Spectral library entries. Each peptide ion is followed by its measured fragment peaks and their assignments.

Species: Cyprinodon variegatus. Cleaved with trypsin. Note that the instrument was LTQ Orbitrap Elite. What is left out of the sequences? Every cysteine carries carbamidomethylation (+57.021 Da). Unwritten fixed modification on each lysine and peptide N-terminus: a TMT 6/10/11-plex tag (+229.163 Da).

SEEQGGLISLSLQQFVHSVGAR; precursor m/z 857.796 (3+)
817.388 1000 = b6 | 930.470 530 = b7
902.478 322 = a7 | 1111.570 238 = y10-NH3
626.335 204 = y6 | 230.169 185 = cleaved tag
255.248 183 | 251.248 163
872.470 156 = y8 | 1043.553 144 = b8
1328.692 131 = y12 | 1000.529 126 = y9
380.685 111 | 1128.586 111 = y10
489.277 111 = y5 | 1691.769 110
253.242 103 | 1810.303 97
760.361 94 = b5 | 1695.594 94
253.254 91 | 1241.661 90 = y11
1488.244 90 | 303.177 90 = y3
257.268 89 | 173.128 88 = IS-CO internal
1528.822 86 = y14 | 110.071 85 = imm H
703.344 80 = b4 | 175.119 74 = y1
725.404 72 = y7 | 270.145 72
201.124 68 = IS internal | 445.922 67
376.278 60 | 118.447 49
Probability: 99%